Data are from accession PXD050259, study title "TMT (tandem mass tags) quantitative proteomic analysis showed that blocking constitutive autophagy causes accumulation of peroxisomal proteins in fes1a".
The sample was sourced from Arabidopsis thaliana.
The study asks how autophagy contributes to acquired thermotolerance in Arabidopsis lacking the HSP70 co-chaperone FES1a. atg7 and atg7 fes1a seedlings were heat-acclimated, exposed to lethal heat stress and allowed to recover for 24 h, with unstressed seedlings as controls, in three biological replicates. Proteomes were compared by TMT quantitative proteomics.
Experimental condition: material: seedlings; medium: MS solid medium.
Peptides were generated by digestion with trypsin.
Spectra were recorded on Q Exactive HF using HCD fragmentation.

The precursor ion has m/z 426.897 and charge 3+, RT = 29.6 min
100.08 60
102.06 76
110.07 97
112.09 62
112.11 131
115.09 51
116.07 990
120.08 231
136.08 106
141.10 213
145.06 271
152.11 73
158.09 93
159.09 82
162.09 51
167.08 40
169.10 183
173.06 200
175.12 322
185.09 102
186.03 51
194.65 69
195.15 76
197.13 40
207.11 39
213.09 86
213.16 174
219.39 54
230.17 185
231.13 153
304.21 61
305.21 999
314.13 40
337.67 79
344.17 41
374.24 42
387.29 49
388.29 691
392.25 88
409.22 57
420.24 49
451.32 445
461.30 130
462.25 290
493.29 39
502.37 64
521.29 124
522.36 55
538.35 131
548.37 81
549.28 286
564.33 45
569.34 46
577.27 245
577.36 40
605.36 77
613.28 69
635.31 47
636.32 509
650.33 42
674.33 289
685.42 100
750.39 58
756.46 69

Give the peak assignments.
imm R-NH3 (112.09), a2 (145.06), y1-NH3 (158.09), imm W (159.09), b2 (173.06), y1 (175.12), intact tag (305.21), internal-PDT (314.13), y5^2 (337.67), y2-NH3 (344.17), b5^2 (409.22), y3 (462.25), y4 (577.27), a3 (577.36), b3 (605.36), y5 (674.33)

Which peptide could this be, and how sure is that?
{"DGK[+304.2071]PDTWR": "98%"}

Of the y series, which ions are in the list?
y1, y3, y4 and y5.